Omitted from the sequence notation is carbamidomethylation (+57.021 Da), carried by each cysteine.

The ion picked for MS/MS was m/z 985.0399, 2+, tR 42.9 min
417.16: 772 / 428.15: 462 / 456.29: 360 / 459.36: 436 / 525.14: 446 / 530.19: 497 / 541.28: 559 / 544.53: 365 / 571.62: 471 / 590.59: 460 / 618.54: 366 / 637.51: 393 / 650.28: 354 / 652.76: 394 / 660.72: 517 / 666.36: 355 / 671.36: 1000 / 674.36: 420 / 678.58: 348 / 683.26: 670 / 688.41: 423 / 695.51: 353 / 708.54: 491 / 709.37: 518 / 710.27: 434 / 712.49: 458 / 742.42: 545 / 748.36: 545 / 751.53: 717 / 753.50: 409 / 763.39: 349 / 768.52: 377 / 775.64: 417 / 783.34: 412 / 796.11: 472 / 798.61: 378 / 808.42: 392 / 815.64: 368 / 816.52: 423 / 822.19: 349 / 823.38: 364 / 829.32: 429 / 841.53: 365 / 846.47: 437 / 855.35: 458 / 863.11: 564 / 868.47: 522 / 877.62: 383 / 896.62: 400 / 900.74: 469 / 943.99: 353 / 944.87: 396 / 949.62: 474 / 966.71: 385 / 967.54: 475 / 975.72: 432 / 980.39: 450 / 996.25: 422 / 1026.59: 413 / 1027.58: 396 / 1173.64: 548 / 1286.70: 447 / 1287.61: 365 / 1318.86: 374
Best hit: SPTGGLAVLFGNLAPDGGVVK [about even]
Precursor neutral mass: 1968.065 Da
Annotation: 459.36: y5, 671.36: y7, 742.42: y8, 855.35: y9, 1026.59: y11, 1173.64: y12, 1286.70: y13, 1287.61: y13 13C

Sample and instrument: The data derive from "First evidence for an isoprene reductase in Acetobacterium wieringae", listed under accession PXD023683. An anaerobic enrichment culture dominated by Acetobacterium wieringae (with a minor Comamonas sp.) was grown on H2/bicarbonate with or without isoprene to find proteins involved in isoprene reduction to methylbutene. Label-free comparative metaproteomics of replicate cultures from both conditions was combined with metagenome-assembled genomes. The sample: organism: enrichment culture (Acetobacterium wieringae and Comamonas sp.); material: cells; medium: H2/bicarbonate minimal medium; treatment: isoprene; time: 10 days. Digestion was done with trypsin. Precursors were fragmented using HCD; instrument: Orbitrap Fusion Lumos. Expect fragment mass errors of up to 0.5 m/z.